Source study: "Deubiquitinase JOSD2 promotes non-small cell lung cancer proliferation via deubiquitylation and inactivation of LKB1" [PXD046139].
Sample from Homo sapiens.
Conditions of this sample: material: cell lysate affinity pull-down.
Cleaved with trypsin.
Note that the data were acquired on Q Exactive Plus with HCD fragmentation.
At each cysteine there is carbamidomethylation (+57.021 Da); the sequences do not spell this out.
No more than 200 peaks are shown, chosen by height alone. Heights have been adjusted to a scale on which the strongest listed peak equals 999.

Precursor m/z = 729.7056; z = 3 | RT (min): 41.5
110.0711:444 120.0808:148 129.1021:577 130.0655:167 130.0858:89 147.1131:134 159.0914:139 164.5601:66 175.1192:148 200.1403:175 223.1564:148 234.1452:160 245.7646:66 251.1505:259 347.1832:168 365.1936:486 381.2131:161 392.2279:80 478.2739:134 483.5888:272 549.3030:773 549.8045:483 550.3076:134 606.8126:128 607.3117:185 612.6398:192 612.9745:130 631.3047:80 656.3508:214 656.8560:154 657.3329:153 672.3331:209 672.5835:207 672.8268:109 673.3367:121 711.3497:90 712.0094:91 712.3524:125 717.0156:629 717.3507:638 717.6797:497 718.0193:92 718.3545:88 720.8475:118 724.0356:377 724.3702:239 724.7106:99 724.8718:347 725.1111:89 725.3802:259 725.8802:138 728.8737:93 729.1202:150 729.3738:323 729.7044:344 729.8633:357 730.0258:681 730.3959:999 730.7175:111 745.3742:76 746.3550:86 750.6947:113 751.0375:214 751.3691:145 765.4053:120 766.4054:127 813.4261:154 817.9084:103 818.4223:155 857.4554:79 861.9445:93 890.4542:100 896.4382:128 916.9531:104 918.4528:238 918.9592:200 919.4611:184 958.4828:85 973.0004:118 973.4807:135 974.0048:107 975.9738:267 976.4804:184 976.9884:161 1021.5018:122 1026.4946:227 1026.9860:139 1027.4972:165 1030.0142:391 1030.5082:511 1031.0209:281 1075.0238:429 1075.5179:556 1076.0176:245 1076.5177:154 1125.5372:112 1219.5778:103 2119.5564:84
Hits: {"KNITRPFEDQTSLEFFSK": "90%"}
Calculated monoisotopic mass: 2186.1008 Da | Matched intensity: 18% | Bond coverage: 8 of 17 | From protein: Ribosome production factor 2 homolog (RPF2, Q9H7B2) | Taxon: Homo sapiens
What each peak is: 120.0808 immonium F; 129.1021 y(1)-H2O; 130.0858 y(1)-NH3; 147.1131 y(1); 234.1452 y(2); 381.2131 y(3); 606.8126 b(10)-NH3++; 607.3117 b(10)-NH3++ M+1; 657.3329 y(5); 724.0356 prec-NH3+++; 724.3702 prec-NH3+++ M+1; 724.7106 prec-NH3+++ M+2; 857.4554 y(7); 958.4828 y(8); 973.0004 y(16)++; 1021.5018 y(17)-NH3++; 1030.0142 y(17)++; 1030.5082 y(17)++ M+1